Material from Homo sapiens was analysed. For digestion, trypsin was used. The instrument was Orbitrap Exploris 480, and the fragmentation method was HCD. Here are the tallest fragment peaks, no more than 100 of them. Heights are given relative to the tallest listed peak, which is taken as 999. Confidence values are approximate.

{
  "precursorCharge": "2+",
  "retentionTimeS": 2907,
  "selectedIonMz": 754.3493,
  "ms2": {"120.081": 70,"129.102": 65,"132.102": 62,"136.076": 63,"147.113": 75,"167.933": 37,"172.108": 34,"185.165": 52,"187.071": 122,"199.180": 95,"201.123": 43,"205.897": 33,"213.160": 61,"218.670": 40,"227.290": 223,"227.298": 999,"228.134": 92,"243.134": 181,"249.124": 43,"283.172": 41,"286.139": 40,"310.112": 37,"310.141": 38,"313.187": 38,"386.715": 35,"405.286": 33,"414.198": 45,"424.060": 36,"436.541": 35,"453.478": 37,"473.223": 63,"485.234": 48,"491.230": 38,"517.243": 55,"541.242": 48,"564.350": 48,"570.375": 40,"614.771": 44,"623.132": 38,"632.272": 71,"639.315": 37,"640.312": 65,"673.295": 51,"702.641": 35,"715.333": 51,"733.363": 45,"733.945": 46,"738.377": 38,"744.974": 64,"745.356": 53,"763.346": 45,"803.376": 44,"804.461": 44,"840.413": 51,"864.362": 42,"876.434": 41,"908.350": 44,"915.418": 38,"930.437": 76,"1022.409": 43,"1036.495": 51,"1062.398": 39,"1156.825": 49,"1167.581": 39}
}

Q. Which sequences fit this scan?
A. GEVQAM(+15.99)LGQSTEEL
P(correct): 0.99

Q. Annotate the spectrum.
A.
* 132.102 = y_1
* 187.071 = b_2
* 243.134 = y_2-H2O
* 286.139 = b_3
* 414.198 = b_4
* 473.223 = y_4-H2O
* 485.234 = b_5
* 491.230 = y_4
* 632.272 = b_6
* 738.377 = b_8-CH4SO
* 745.356 = b_7
* 763.346 = y_7
* 876.434 = y_8
* 930.437 = b_9

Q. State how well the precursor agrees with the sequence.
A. The calculated m/z is 754.3509, so the error is -2.1 ppm.

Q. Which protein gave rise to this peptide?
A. Apolipoprotein E (APOE, P02649), residues 138 to 151.

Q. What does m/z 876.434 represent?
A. The peak at m/z 876.434 belongs to y_8, i.e. the last 8 residues (LGQSTEEL), charge 1+.

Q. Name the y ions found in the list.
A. y1, y4, y7 and y8.